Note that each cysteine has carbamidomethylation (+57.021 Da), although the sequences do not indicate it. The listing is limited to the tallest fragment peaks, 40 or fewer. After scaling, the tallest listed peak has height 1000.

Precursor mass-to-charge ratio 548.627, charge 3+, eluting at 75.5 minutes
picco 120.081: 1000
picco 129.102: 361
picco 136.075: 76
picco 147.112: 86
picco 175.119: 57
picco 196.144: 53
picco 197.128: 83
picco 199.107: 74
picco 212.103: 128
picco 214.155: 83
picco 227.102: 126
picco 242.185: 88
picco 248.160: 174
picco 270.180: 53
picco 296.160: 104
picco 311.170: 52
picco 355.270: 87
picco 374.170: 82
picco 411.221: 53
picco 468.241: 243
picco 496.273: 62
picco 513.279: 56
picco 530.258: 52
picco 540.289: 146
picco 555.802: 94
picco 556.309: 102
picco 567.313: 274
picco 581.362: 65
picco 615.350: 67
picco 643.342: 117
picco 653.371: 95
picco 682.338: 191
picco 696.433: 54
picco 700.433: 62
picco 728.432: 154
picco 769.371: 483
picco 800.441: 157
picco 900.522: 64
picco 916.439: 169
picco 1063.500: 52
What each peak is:
147.11	y(1) +K
248.16	y(2) +T
411.22	y(3) +Y
468.24	y(4) +G
567.31	y(5) +V
682.34	y(6) +D
769.37	y(7) +S
916.44	y(8) +F
1063.50	y(9) +F
242.19	b(2) +IK
355.27	b(3) +I
581.36	b(5) +PE
728.43	b(6) +F
129.10	y(1)-H2O
700.43	a(6)
199.11	int(PE-CO)
227.10	int(PE)
374.17	int(PEF)
120.08	Imm-F
136.08	Imm-Y
Best hit: IKIPEFFSDVGYTK (prob. 99%)
Modified residues: none | Molecular formula: C79H118N16O22 | Explained intensity: 70% | Bonds covered: 11 of 13 | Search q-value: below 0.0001 | Order not fixed by the main ion series: I1-K2, P4-E5

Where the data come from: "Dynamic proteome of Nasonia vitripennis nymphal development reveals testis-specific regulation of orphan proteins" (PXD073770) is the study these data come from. The sample derives from Nasonia vitripennis. Enzyme used for proteolysis: trypsin. Measured on Q Exactive HF.